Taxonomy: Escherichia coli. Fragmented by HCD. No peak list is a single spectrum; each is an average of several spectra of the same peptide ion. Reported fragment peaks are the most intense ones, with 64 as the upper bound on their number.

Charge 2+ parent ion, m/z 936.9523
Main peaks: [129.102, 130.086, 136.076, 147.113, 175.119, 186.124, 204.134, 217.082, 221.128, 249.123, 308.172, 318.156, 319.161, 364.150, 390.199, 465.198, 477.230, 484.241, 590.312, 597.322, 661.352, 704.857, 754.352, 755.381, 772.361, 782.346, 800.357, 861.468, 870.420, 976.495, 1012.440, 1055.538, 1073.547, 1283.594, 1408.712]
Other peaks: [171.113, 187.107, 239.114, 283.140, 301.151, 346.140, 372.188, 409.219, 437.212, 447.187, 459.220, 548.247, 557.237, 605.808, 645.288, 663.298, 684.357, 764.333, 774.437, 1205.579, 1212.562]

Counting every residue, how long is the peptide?
Number of residues: 18.

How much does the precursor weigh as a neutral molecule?
1871.890 Da, found by subtracting 1.00728 from the m/z and multiplying the difference by 2.

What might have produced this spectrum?
TFDTPTHPN(+0.98)SLALSADGK [almost certain, 99%]

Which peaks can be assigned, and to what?
y1 147.113 | y2 204.134 | y3 319.161 | y4 390.199 | y5 477.230 | y6 590.312 | y7 661.352 | y8 774.437 | y9 861.468 | y10 976.495 | y11 1073.547 | y12^2 605.808 | y14 1408.712 | y14^2 704.857 | y15^2 755.381 | b2 249.123 | b3 364.150 | b4 465.198 | b6 663.298 | b7 800.357 | b9 1012.440 | b11 1212.562 | b12 1283.594 | y1-H2O 129.102 | y1-NH3 130.086 | y2-H2O 186.124 | y2-NH3 187.107 | y3-H2O 301.151 | y4-H2O 372.188 | y5-H2O 459.220 | y11-H2O 1055.538 | b3-H2O 346.140 | b4-H2O 447.187 | b6-H2O 645.288 | b7-H2O 782.346 | a2 221.128 | a7 772.361 | int DT 217.082 | int TH 239.114 | int TPTH 437.212 | int PN(+0.98)SLA 484.241 | int PTHPN(+0.98) 548.247 | int PN(+0.98)SLAL 597.322

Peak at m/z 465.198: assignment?
The peak at m/z 465.198 is the ion b4, which here means the first 4 residues (TFDT), charge 1+.

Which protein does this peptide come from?
Uncharacterized protein YncE (yncE, P76116), residues 309 to 326.

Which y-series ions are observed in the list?
y1, y2, y3, y4, y5, y6, y7, y8, y9, y10, y11, y12, y14 and y15.

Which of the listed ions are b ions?
b2, b3, b4, b6, b7, b9, b11 and b12.